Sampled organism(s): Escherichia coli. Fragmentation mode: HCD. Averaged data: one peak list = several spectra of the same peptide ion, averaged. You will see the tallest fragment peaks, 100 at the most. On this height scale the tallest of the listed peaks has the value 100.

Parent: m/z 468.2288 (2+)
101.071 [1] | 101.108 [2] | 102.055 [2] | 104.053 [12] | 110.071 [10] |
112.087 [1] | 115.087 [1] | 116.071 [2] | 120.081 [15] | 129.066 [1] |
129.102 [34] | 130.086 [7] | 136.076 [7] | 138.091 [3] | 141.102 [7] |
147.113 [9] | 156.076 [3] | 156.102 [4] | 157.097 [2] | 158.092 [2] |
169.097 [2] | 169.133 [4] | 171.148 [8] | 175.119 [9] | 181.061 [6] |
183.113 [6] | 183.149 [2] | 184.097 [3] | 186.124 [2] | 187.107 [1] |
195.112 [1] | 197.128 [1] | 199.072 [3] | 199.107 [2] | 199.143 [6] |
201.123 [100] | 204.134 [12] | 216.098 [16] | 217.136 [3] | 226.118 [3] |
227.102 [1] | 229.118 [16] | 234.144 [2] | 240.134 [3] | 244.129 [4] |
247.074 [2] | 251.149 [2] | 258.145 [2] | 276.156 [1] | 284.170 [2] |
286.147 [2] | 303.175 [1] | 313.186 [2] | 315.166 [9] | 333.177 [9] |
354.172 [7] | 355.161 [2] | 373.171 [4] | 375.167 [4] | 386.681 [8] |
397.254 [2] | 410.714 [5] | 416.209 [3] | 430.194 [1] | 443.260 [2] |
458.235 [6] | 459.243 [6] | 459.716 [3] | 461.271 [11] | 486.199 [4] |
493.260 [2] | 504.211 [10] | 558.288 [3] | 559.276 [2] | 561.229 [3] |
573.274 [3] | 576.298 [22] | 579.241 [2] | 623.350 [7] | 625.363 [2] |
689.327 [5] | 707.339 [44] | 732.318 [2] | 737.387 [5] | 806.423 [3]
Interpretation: DLMDKEGK, probability 99%
Modifications: none
Chemical formula: C38H66N10O15S
Intensity explained: 64%
Cleavages seen: 7 of 7
Order not shown by the fragments: none
Fragment annotation:
m/z 201.123: a2
m/z 707.339: y6
m/z 129.102: y1-H2O
m/z 576.298: y5
m/z 229.118: b2
m/z 104.053: imm. M
m/z 204.134: y2
m/z 461.271: y4
m/z 504.211: internal MDKE
m/z 333.177: y3
m/z 315.166: y3-H2O
m/z 147.113: y1
m/z 130.086: y1-NH3
m/z 354.172: y6++
m/z 410.714: y7++
m/z 689.327: y6-H2O
m/z 244.129: internal DK
m/z 375.167: internal MDK
m/z 373.171: internal DKE
m/z 558.288: y5-H2O
m/z 240.134: internal KE-H2O
m/z 459.716: precursor-NH3++
m/z 186.124: y2-H2O
m/z 355.161: internal DKE-H2O
m/z 443.260: y4-H2O
m/z 102.055: imm. E
m/z 732.318: b6
m/z 258.145: internal KE
m/z 247.074: internal MD
m/z 559.276: y5-NH3
m/z 101.108: imm. K
m/z 187.107: y2-NH3
m/z 430.194: internal DKEG